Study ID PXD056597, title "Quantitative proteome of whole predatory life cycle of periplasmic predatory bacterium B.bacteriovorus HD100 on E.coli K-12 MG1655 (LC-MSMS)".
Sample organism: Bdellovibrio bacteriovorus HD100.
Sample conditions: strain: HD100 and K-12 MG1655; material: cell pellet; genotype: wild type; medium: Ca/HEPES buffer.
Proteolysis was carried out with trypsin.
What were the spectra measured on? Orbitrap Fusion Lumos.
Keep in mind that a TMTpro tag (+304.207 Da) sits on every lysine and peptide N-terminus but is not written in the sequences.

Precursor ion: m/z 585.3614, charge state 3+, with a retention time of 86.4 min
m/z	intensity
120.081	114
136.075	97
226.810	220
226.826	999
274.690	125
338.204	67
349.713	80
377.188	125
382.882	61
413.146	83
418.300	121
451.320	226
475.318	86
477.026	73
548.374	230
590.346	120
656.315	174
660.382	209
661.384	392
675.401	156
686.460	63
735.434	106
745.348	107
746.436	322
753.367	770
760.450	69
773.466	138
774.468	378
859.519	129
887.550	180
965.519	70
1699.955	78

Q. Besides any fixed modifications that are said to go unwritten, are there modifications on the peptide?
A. No reportable modification.

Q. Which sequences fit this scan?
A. GLAEAILFSPK
How sure: high

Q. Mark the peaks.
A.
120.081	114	Imm-F
136.075	97	unknown
226.810	220	unknown
226.826	999	unknown
274.690	125	y2++
338.204	67	unknown
349.713	80	unknown
377.188	125	unknown
382.882	61	unknown
413.146	83	unknown
418.300	121	unknown
451.320	226	y1
475.318	86	b2
477.026	73	unknown
548.374	230	y2
590.346	120	unknown
656.315	174	unknown
660.382	209	unknown
661.384	392	unknown
675.401	156	b4
686.460	63	unknown
735.434	106	unknown
745.348	107	unknown
746.436	322	b5
753.367	770	unknown
760.450	69	unknown
773.466	138	unknown
774.468	378	unknown
859.519	129	b6
887.550	180	unknown
965.519	70	unknown
1699.955	78	unknown

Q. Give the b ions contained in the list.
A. b2, b4, b5 and b6.

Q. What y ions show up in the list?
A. y1 and y2.

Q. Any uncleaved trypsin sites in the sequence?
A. Zero.

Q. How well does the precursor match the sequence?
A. From the calculated m/z, 585.3618, an error of -0.6 ppm follows.